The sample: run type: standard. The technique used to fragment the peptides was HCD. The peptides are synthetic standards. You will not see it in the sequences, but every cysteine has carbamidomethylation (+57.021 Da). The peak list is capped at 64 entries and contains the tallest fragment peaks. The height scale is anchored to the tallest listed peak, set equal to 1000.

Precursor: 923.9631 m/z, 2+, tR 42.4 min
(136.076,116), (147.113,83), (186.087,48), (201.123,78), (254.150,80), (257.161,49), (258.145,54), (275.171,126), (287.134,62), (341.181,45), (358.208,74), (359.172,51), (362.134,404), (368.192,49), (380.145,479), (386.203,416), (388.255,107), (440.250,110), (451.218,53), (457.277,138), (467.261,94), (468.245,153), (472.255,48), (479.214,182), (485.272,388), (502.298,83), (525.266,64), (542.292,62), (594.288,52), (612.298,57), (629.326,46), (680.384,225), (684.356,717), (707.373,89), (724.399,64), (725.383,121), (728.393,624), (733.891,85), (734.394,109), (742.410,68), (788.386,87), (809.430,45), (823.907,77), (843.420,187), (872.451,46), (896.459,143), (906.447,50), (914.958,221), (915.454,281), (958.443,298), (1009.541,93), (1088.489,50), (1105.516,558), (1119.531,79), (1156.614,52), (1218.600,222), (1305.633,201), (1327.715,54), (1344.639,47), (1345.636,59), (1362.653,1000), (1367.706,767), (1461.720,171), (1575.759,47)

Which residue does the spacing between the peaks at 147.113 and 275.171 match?
The gap amounts to 128.058; the matching residue is glutamine (Q) at residue mass 128.059.

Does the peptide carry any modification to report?
None.

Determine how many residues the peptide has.
Residues: 17.

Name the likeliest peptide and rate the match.
VTANVGSLFDDPENLQK
Match confidence: confident

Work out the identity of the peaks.
1362.65 -> y12 | 728.39 -> y6 | 1105.52 -> y9 | 386.20 -> b4 | 485.27 -> b5 | 958.44 -> y8 | 915.45 -> precursor-NH3 2+ | 1218.60 -> y10 | 914.96 -> precursor-H2O 2+ | 1305.63 -> y11 | 843.42 -> y7 | 1461.72 -> y13 | 468.25 -> b5-NH3 | 457.28 -> a5 | 275.17 -> y2 | 725.38 -> b8-NH3 | 388.26 -> y3 | 467.26 -> b5-H2O | 788.39 -> y14 2+ | 502.30 -> y4 | 147.11 -> y1 | 254.15 -> b3-H2O | 1119.53 -> b11 | 201.12 -> b2 | 823.91 -> y15 2+ | 358.21 -> a4 | 742.41 -> b8 | 525.27 -> b6-NH3 | 724.40 -> b8-H2O | 287.13 -> int. TAN | 542.29 -> b6 | 1345.64 -> b13 | 612.30 -> b7-NH3 | 258.15 -> y2-NH3 | 1088.49 -> y9-NH3 | 257.16 -> y2-H2O | 368.19 -> b4-H2O | 186.09 -> int. AN | 1344.64 -> y12-H2O | 1575.76 -> y14 | 629.33 -> b7 | 872.45 -> b9-NH3

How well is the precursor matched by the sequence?
Taking 923.9627 as the calculated m/z, the error equals +0.4 ppm.

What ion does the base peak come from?
m/z 1362.653 is assigned as y12, that is, the last 12 residues (GSLFDDPENLQK), charge 1+.

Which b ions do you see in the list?
b2, b4, b5, b6, b7, b8, b11 and b13.